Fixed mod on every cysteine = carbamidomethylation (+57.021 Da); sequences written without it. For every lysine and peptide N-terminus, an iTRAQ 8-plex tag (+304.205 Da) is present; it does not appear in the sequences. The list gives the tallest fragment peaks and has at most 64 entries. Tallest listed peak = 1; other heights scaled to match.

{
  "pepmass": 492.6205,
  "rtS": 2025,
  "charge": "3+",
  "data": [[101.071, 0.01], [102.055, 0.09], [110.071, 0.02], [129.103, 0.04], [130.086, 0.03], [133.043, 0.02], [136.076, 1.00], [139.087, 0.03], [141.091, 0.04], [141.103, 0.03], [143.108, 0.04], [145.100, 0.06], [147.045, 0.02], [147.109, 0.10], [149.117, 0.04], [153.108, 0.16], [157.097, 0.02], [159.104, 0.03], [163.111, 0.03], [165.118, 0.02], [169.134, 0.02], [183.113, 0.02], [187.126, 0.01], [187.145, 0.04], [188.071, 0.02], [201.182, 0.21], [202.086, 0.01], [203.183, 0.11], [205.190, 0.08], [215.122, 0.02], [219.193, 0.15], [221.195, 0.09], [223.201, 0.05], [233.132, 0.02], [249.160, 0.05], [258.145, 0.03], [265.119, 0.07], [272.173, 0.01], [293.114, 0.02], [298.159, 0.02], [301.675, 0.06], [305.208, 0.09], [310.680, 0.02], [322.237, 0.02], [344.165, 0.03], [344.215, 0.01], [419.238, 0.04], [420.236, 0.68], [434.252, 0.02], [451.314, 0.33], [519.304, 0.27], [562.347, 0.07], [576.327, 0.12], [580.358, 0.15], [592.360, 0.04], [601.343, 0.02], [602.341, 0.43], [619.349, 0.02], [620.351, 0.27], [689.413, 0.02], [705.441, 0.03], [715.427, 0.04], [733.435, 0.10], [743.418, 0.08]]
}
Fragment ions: y1 at 451.314 | y2 at 580.358 | y3 at 743.418 | b1 at 420.236 | b2 at 519.304 | b3 at 620.351 | b4 at 733.435 | y2-H2O at 562.347 | b3-H2O at 602.341 | b4-H2O at 715.427 | a3 at 592.360 | a4 at 705.441 | imm E at 102.055 | imm Y at 136.076 | cleaved tag at 305.208
Leading candidate: DVTLYEK (0.99)
PTMs: only the fixed ones | Formula: C53[13C]14H110N14[15N]2O20 | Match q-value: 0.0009 | Source protein: Plasminogen (PLG, A0A452E7A0) | Position in protein: 97-103 | Species: Capra hircus | Order not shown by the fragments: none

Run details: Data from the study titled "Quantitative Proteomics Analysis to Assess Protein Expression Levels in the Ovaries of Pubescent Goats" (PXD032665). Sample: Capra hircus. Conditions of this sample: strain: Anhui white goat; material: ovary; itraq mix: prepubertal and pubertal ovaries. Protease used: trypsin. Data acquired on Q Exactive HF.